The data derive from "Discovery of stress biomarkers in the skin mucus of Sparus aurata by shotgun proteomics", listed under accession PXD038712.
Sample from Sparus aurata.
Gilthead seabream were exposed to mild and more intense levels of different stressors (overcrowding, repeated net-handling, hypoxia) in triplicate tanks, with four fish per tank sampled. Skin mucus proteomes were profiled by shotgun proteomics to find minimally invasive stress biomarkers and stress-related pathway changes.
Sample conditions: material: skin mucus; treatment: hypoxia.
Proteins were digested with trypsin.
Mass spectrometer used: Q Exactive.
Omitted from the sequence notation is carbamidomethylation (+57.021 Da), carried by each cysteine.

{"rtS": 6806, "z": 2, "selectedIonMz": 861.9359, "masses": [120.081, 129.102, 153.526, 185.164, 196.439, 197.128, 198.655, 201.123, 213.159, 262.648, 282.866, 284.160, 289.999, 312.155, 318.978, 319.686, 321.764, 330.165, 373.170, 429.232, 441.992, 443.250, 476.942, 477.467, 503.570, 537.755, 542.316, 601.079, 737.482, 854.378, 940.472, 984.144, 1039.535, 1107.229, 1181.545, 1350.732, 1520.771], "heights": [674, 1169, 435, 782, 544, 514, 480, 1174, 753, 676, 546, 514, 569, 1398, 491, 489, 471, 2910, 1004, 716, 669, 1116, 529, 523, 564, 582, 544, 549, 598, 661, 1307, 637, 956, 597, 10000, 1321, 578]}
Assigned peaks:
| m/z | ion |
|---|---|
| 854.378 | y7 |
| 1181.545 | y10 +PVM |
| 201.123 | b2 +LS |
| 330.165 | b3 +E |
| 443.250 | b4 +L |
| 542.316 | b5 +V |
| 312.155 | b3-H2O |
| 185.164 | internal LV-CO |
| 197.128 | internal VP |
| 213.159 | internal LV |
| 429.232 | internal SELV |
Best match: LSELVPVMSSTMCLR, 0.90
Elemental formula: C72H127N19O23S3; Error: +3.4 ppm; Intensity explained: 54%; Source protein: Pyridoxal-dependent decarboxylase domain-containing protein 1 (PDXDC1, A0A671V460); Protein positions: 471-485; Precursor neutral mass: 1721.857 Da; Order not fixed by the main ion series: L1-S2, P6-M8, S9-R15